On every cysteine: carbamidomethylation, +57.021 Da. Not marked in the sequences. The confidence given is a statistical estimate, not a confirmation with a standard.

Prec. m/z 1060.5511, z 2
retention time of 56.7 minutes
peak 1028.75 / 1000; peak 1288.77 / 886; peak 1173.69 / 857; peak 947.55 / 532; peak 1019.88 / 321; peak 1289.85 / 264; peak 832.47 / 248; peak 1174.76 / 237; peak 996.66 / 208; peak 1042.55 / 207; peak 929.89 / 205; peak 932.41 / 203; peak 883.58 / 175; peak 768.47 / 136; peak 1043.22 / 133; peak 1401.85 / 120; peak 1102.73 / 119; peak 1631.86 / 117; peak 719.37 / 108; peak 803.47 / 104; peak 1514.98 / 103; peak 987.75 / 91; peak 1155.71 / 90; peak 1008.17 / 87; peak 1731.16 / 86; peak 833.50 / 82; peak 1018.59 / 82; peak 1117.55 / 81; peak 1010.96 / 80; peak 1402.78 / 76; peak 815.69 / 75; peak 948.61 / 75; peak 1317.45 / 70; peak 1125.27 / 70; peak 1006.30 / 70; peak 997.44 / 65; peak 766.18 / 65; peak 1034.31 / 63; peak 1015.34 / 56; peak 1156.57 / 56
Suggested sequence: M(ox)NKTDLIN(deam)AVAEQADLTKK
Estimated probability: 99%
Formula: C89H154N24O33S
Calculated monoisotopic mass: 2119.0831 Da
Matched intensity: 57%
Bonds covered: 10 of 18
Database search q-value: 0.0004
Protein: DNA-binding protein HU (hup, Q99U17)
Measured neutral mass: 2119.088 Da
Annotation: 719.37 is b6 | 803.47 is y7 | 815.69 is y15++ | 832.47 is b7 | 833.50 is b7 isotope | 947.55 is b8 | 948.61 is b8 isotope | 1018.59 is b9 | 1102.73 is y10 | 1117.55 is b10 | 1155.71 is y11-H2O | 1156.57 is y11-H2O isotope | 1173.69 is y11 | 1174.76 is y11 isotope | 1288.77 is y12 | 1289.85 is y12 isotope | 1401.85 is y13 | 1402.78 is y13 isotope | 1514.98 is y14 | 1631.86 is b15 | 1731.16 is y16

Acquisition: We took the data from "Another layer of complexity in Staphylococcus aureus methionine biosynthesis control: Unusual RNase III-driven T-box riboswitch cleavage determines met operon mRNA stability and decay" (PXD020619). The sample analysed here came from Staphylococcus aureus subsp. aureus str. Newman. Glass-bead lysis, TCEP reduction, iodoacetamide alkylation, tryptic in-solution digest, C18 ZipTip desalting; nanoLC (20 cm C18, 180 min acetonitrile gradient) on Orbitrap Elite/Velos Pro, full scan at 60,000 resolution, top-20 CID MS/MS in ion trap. Conditions of this sample: strain: Newman; material: cells; medium: chemically defined medium without methionine; treatment: methionine addition after methionine deprivation; dose: 10 mM methionine; time: 60 min after methionine addition; method: Orbitrap Elite, label-free. Digestion was done with trypsin. Fragment ions were generated by CID. Fragment m/z values are accurate only to about 0.5.